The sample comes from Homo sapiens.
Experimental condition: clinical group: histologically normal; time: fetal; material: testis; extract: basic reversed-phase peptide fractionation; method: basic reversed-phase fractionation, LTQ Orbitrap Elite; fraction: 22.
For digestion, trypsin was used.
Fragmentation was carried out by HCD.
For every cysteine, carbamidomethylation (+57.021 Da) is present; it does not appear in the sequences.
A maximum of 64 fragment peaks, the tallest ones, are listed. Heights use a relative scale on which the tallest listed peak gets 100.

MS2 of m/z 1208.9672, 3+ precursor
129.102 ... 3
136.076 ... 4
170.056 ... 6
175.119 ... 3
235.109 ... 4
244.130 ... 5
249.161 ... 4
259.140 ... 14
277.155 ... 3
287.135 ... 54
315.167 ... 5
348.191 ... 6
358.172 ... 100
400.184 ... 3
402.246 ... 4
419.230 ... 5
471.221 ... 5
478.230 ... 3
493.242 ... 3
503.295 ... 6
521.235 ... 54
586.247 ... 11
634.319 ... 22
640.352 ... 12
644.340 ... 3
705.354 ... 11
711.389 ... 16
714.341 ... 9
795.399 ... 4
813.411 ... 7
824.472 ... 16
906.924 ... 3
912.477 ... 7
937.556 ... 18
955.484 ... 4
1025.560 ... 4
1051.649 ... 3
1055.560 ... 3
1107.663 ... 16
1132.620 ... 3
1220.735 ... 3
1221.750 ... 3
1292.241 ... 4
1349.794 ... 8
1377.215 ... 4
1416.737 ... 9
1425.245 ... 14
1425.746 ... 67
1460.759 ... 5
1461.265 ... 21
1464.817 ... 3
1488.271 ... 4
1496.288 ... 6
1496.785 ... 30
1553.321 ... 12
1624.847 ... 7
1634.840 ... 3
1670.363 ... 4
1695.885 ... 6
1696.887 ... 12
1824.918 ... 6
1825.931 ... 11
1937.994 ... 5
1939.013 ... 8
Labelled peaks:
mz,ion
175.119,y(1)
402.246,y(3)
503.295,y(4)
640.352,y(5)
711.389,y(6)
824.472,y(7)
937.556,y(8)
1107.663,y(10)
1349.794,y(12)
1464.817,y(13)
1624.847,y(14)
1695.885,y(15)
1824.918,y(16)
1937.994,y(17)
1132.620,y(20)^2
1425.245,y(27)^2
1460.759,y(28)^2
1496.288,y(29)^2
287.135,b(3)
358.172,b(4)
521.235,b(5)
634.319,b(6)
705.354,b(7)
1416.737,y(27)-NH3^2
170.056,b(2)-H2O
259.140,a(3)
493.242,a(5)
235.109,internal AY
244.130,internal DK
249.161,internal YI-CO
277.155,internal YI
315.167,internal ADK
348.191,internal AYI
400.184,internal PSGSA
419.230,internal AYIA
471.221,internal PSGSAA
136.076,immonium Y
1696.887,y(15) M+1
1825.931,y(16) M+1
1939.013,y(17) M+1
Putative IDs:
#1 (carb)-SGVAYIAAPSGSAADKVVIEACDELGIILAHTNLR	99%
Modified residues: carbamylation on the N-terminus
Matched intensity: 69%
Bonds covered: 21 of 34
From protein: Bifunctional purine biosynthesis protein ATIC (ATIC, P31939)
Position in protein: 554-588
Organism: Homo sapiens
Observed mass: 3623.880 Da
Residues the ladder does not order: S1-V3, P9-D15, K16-V18, E24-L25, G26-I27, N33-L34